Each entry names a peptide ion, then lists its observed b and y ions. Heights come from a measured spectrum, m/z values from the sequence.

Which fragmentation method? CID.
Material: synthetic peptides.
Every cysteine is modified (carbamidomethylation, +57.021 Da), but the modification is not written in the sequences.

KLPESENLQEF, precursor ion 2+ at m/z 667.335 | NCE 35
```text
584.796 = 100% [b10++]
1039.542 = 90% [b9]
1092.484 = 40% [y9]
911.483 = 40% [b8]
520.275 = 17% [b9++]
295.129 = 14% [y2]
242.186 = 14% [b2]
650.314 = 13% [y5]
423.187 = 12% [y3]
468.282 = 11% [b4]
684.356 = 11% [b6]
798.399 = 10% [b7]
866.389 = 9% [y7]
1168.584 = 8% [b10]
555.314 = 6% [b5]
278.160 = 5% [b5++]
456.245 = 4% [b8++]
536.271 = 4% [y4]
779.357 = 3% [y6]
995.432 = 1% [y8]
339.239 = 1% [b3]
1205.568 = 1% [y10]
```

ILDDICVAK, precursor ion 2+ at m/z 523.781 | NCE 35
```text
820.387 = 100% [y7]
227.175 = 22% [b2]
933.471 = 10% [y8]
705.360 = 7% [y6]
477.249 = 5% [y4]
590.333 = 5% [y5]
342.202 = 4% [b3]
457.229 = 4% [b4]
570.313 = 3% [b5]
900.450 = 2% [b8]
218.150 = 2% [y2]
829.412 = 2% [b7]
467.239 = 2% [y8++]
317.218 = 1% [y3]
730.344 = 1% [b6]
410.697 = 1% [y7++]
```

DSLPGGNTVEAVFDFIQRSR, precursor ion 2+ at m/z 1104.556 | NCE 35
```text
1047.042 = 100% [y19++]
806.463 = 58% [y6]
1238.664 = 9% [y10]
946.984 = 9% [y17++]
619.836 = 7% [y10++]
1041.485 = 4% [b11]
1287.622 = 4% [b13]
921.490 = 3% [y7]
1402.649 = 3% [b14]
841.405 = 3% [b9]
841.436 = 3% [y14++]
1003.526 = 3% [y18++]
784.415 = 3% [y13++]
1140.553 = 2% [b12]
970.448 = 2% [b10]
1068.558 = 2% [y8]
973.984 = 2% [b18++]
684.357 = 1% [y11++]
1367.707 = 1% [y11]
1017.500 = 1% [b19++]
869.947 = 1% [y15++]
1167.627 = 1% [y9]
546.311 = 1% [y4]
659.395 = 1% [y5]
742.337 = 1% [b8]
641.289 = 1% [b7]
527.246 = 1% [b6]
1466.775 = 1% [y12]
1946.961 = 1% [b18]
418.252 = 1% [y3]
1549.717 = 1% [b15]
1790.859 = 1% [b17]
1567.823 = 1% [y13]
470.225 = 1% [b5]
1892.961 = 1% [y17]
413.203 = 1% [b4]
1662.801 = 1% [b16]
1738.887 = 1% [y15]
1795.909 = 1% [y16]
1681.866 = 1% [y14]
316.150 = 1% [b3]
```

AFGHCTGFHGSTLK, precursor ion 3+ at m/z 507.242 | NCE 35
```text
651.306 = 100% [y12++]
622.796 = 47% [y11++]
687.306 = 24% [b13++]
642.357 = 16% [y6]
554.266 = 16% [y10++]
630.764 = 12% [b12++]
321.682 = 11% [y6++]
474.251 = 7% [y9++]
219.113 = 7% [b2]
724.841 = 5% [y13++]
878.361 = 5% [b8]
674.271 = 5% [b6]
423.727 = 5% [y8++]
573.224 = 4% [b5]
413.193 = 4% [b4]
448.277 = 3% [y4]
731.293 = 3% [b7]
276.134 = 3% [b3]
395.216 = 3% [y7++]
1107.525 = 3% [y10]
439.684 = 2% [b8++]
580.241 = 2% [b11++]
147.113 = 2% [y1]
846.447 = 2% [y8]
789.425 = 2% [y7]
366.150 = 1% [b7++]
260.197 = 1% [y2]
361.245 = 1% [y3]
947.495 = 1% [y9]
1015.420 = 1% [b9]
287.116 = 1% [b5++]
181.126 = 1% [y3++]
207.100 = 1% [b4++]
1072.442 = 1% [b10]
1244.584 = 1% [y11]
224.642 = 1% [y4++]
```

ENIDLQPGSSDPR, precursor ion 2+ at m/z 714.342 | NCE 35
```text
272.172 = 100% [y2]
843.396 = 50% [y8]
1156.512 = 35% [b11]
585.288 = 25% [b5]
1071.506 = 17% [y10]
956.480 = 11% [y9]
472.204 = 9% [b4]
357.177 = 7% [b3]
618.284 = 5% [y6]
474.231 = 4% [y4]
1184.591 = 4% [y11]
561.263 = 4% [y5]
954.453 = 3% [b9]
244.093 = 3% [b2]
1041.485 = 2% [b10]
387.199 = 2% [y3]
358.172 = 2% [y7++]
592.799 = 2% [y11++]
867.421 = 1% [b8]
810.399 = 1% [b7]
536.257 = 1% [y10++]
715.337 = 1% [y7]
422.201 = 1% [y8++]
478.743 = 1% [y9++]
1253.564 = 1% [b12]
1298.634 = 1% [y12]
713.346 = 1% [b6]
```

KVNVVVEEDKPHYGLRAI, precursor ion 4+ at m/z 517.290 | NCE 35
```text
714.367 = 100% [y12++]
763.902 = 88% [y13++]
540.350 = 34% [b5]
649.846 = 27% [y11++]
441.282 = 26% [b4]
585.325 = 25% [y10++]
529.346 = 22% [y5]
639.419 = 15% [b6]
687.872 = 15% [b12++]
527.811 = 14% [y9++]
346.708 = 13% [y6++]
813.436 = 13% [y14++]
692.409 = 12% [y6]
926.521 = 7% [y8]
542.626 = 7% [y14+++]
476.581 = 7% [y12+++]
463.764 = 6% [y8++]
472.324 = 5% [y4]
768.461 = 5% [b7]
509.604 = 5% [y13+++]
270.679 = 4% [b5++]
575.649 = 3% [y15+++]
769.404 = 3% [b13++]
413.231 = 3% [b11+++]
359.240 = 2% [y3]
415.238 = 2% [y7++]
1012.531 = 2% [b9]
342.214 = 2% [b3]
897.504 = 1% [b8]
320.213 = 1% [b6++]
862.970 = 1% [y15++]
384.734 = 1% [b7++]
506.769 = 1% [b9++]
829.468 = 1% [y7]
570.817 = 1% [b10++]
221.145 = 1% [b4++]
228.171 = 1% [b2]
619.343 = 1% [b11++]
645.686 = 1% [b17+++]
1054.616 = 1% [y9]
309.512 = 1% [y8+++]
854.457 = 1% [b15++]
919.992 = 1% [y16++]
203.139 = 1% [y2]
277.161 = 1% [y7+++]
1169.643 = 1% [y10]
180.124 = 1% [y3++]
265.176 = 1% [y5++]
1298.685 = 1% [y11]
1140.626 = 1% [b10]
932.507 = 1% [b16++]
969.526 = 1% [y17++]
```

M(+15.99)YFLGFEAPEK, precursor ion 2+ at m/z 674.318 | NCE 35
```text
777.378 = 100% [y7]
890.462 = 64% [y8]
458.174 = 64% [b3]
1037.530 = 48% [y9]
373.208 = 25% [y3]
444.245 = 23% [y4]
311.106 = 23% [b2]
571.258 = 23% [b4]
975.428 = 22% [b8]
573.288 = 17% [y5]
720.356 = 16% [y6]
904.391 = 14% [b7]
775.348 = 10% [b6]
628.280 = 7% [b5]
1201.523 = 5% [b10]
445.735 = 5% [y8++]
519.269 = 3% [y9++]
1200.594 = 2% [y10]
276.155 = 1% [y2]
1072.481 = 1% [b9]
389.193 = 1% [y7++]
360.682 = 1% [y6++]
287.148 = 1% [y5++]
```

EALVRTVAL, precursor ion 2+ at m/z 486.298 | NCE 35
```text
203.139 = 100% [y2]
420.751 = 76% [b8++]
559.356 = 70% [y5]
769.457 = 47% [b7]
658.425 = 34% [y6]
840.494 = 29% [b8]
771.509 = 21% [y7]
386.258 = 14% [y7++]
201.087 = 13% [b2]
314.171 = 12% [b3]
413.239 = 10% [b4]
403.255 = 10% [y4]
385.232 = 9% [b7++]
569.341 = 6% [b5]
302.207 = 5% [y3]
670.388 = 3% [b6]
842.546 = 1% [y8]
285.174 = 1% [b5++]
280.182 = 1% [y5++]
132.102 = 1% [y1]
```

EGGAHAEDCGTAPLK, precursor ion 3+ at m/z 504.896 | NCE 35
```text
492.677 = 100% [b10++]
586.356 = 10% [y6]
495.732 = 9% [y9++]
428.287 = 4% [y4]
431.210 = 3% [y8++]
529.334 = 3% [y5]
373.697 = 3% [y7++]
357.250 = 3% [y3]
384.151 = 1% [b8++]
635.298 = 1% [y12++]
464.167 = 1% [b9++]
692.320 = 1% [y14++]
861.413 = 1% [y8]
746.387 = 1% [y7]
663.809 = 1% [y13++]
683.788 = 1% [b14++]
293.682 = 1% [y6++]
265.171 = 1% [y5++]
767.295 = 1% [b8]
627.246 = 1% [b13++]
599.780 = 1% [y11++]
262.117 = 1% [b6++]
543.201 = 1% [b11++]
652.269 = 1% [b7]
147.113 = 1% [y1]
187.071 = 1% [b2]
452.189 = 1% [b5]
179.128 = 1% [y3++]
260.197 = 1% [y2]
531.250 = 1% [y10++]
244.093 = 1% [b3]
315.130 = 1% [b4]
214.647 = 1% [y4++]
523.226 = 1% [b6]
990.456 = 1% [y9]
326.638 = 1% [b7++]
```

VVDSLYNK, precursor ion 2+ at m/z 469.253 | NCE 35
```text
739.362 = 100% [y6]
199.144 = 23% [b2]
624.335 = 8% [y5]
424.219 = 8% [y3]
314.171 = 5% [b3]
514.287 = 4% [b5]
838.430 = 4% [y7]
537.303 = 2% [y4]
677.350 = 2% [b6]
261.156 = 2% [y2]
401.203 = 1% [b4]
791.393 = 1% [b7]
147.113 = 1% [y1]
370.185 = 1% [y6++]
269.155 = 1% [y4++]
312.671 = 1% [y5++]
```

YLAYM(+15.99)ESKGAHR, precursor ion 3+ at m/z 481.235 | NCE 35
```text
583.275 = 100% [y10++]
277.155 = 10% [b2]
547.756 = 9% [y9++]
639.817 = 4% [y11++]
466.224 = 2% [y8++]
348.192 = 1% [b3]
440.236 = 1% [y4]
328.185 = 1% [y6++]
787.333 = 1% [b6]
175.119 = 1% [y1]
634.292 = 1% [b11++]
284.669 = 1% [y5++]
312.178 = 1% [y2]
392.707 = 1% [y7++]
874.365 = 1% [b7]
565.763 = 1% [b10++]
530.244 = 1% [b9++]
383.215 = 1% [y3]
655.363 = 1% [y6]
658.291 = 1% [b5]
220.622 = 1% [y4++]
511.255 = 1% [b4]
568.331 = 1% [y5]
784.406 = 1% [y7]
1002.460 = 1% [b8]
931.441 = 1% [y8]
1059.482 = 1% [b9]
192.111 = 1% [y3++]
```

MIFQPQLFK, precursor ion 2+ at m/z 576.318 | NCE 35
```text
907.504 = 100% [y7]
632.377 = 55% [y5]
454.255 = 30% [y7++]
245.132 = 19% [b2]
520.259 = 17% [b4]
760.435 = 17% [y6]
1005.523 = 9% [b8]
392.200 = 8% [b3]
858.454 = 6% [b7]
407.265 = 5% [y3]
510.797 = 5% [y8++]
294.181 = 5% [y2]
1020.588 = 5% [y8]
745.370 = 3% [b6]
535.324 = 1% [y4]
617.312 = 1% [b5]
316.692 = 1% [y5++]
380.721 = 1% [y6++]
268.166 = 1% [y4++]
```

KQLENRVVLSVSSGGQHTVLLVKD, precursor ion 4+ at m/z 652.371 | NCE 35
```text
826.794 = 100% [y23+++]
633.880 = 78% [b11++]
711.731 = 74% [b20+++]
749.423 = 56% [b14++]
749.425 = 56% [b21+++]
641.013 = 49% [b18+++]
1067.092 = 36% [b20++]
782.448 = 32% [b22+++]
763.912 = 25% [y15++]
587.376 = 25% [y5]
674.036 = 24% [b19+++]
703.399 = 22% [y20+++]
787.492 = 22% [y7]
784.108 = 21% [y22+++]
841.963 = 19% [b16++]
627.346 = 16% [y12++]
540.830 = 15% [b9++]
262.140 = 15% [y2]
613.330 = 14% [b5]
613.351 = 14% [y18+++]
686.445 = 13% [y6]
746.413 = 13% [y21+++]
1010.550 = 13% [b19++]
484.288 = 12% [b8++]
769.432 = 11% [b6]
555.319 = 11% [y10++]
1109.631 = 10% [y10]
869.989 = 10% [y17++]
462.779 = 8% [y8++]
499.951 = 8% [b14+++]
720.396 = 8% [y14++]
720.912 = 8% [b13++]
360.889 = 8% [b9+++]
361.208 = 8% [y3]
919.523 = 8% [y18++]
924.551 = 8% [y8]
518.958 = 7% [b15+++]
777.934 = 7% [b15++]
526.809 = 7% [y9++]
474.292 = 7% [y4]
480.600 = 7% [y14+++]
561.644 = 7% [b16+++]
580.328 = 7% [y17+++]
547.305 = 7% [y16+++]
868.500 = 6% [b7]
509.611 = 5% [y15+++]
499.287 = 5% [b4]
584.346 = 5% [b10++]
967.568 = 5% [b8]
480.944 = 4% [b13+++]
1080.652 = 4% [b9]
294.192 = 3% [y5++]
389.900 = 3% [b10+++]
422.922 = 3% [b11+++]
385.219 = 3% [b6++]
1175.658 = 3% [y22++]
1166.653 = 3% [y11]
1052.610 = 3% [y9]
394.250 = 2% [y7++]
370.245 = 2% [b3]
370.549 = 2% [y10+++]
447.577 = 2% [y13+++]
290.171 = 2% [b7+++]
997.573 = 2% [y19++]
1167.684 = 1% [b10]
1054.595 = 1% [y20++]
1173.169 = 1% [b22++]
257.149 = 1% [b6+++]
257.161 = 1% [b2]
1266.753 = 1% [b11]
1119.116 = 1% [y21++]
351.541 = 1% [y9+++]
307.169 = 1% [b5++]
1639.901 = 1% [y16]
250.147 = 1% [b4++]
1340.717 = 1% [y13]
```

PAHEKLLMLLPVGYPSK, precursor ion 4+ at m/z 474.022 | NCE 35
```text
374.205 = 100% [y7++]
573.839 = 56% [b10++]
415.246 = 33% [b11+++]
517.297 = 27% [b9++]
382.895 = 25% [b10+++]
551.282 = 23% [y5]
747.404 = 16% [y7]
622.365 = 10% [b11++]
700.410 = 8% [b13++]
331.198 = 6% [y3]
448.269 = 4% [b12+++]
494.261 = 4% [y4]
650.351 = 4% [y6]
671.899 = 4% [b12++]
467.276 = 3% [b13+++]
430.747 = 2% [y8++]
345.200 = 1% [b9+++]
781.942 = 1% [b14++]
276.145 = 1% [y5++]
521.630 = 1% [b14+++]
460.755 = 1% [b8++]
395.235 = 1% [b7++]
247.634 = 1% [y4++]
169.097 = 1% [b2]
435.199 = 1% [b4]
789.462 = 1% [b7]
676.378 = 1% [b6]
920.502 = 1% [b8]
338.692 = 1% [b6++]
306.156 = 1% [b3]
609.352 = 1% [y11++]
234.145 = 1% [y2]
553.981 = 1% [b15+++]
1033.586 = 1% [b9]
166.102 = 1% [y3++]
487.289 = 1% [y9++]
325.679 = 1% [y6++]
563.294 = 1% [b5]
307.506 = 1% [b8+++]
599.343 = 1% [y16+++]
226.131 = 1% [b6+++]
282.150 = 1% [b5++]
147.113 = 1% [y1]
188.436 = 1% [b5+++]
860.488 = 1% [y8]
218.103 = 1% [b4++]
794.463 = 1% [y14++]
862.992 = 1% [y15++]
```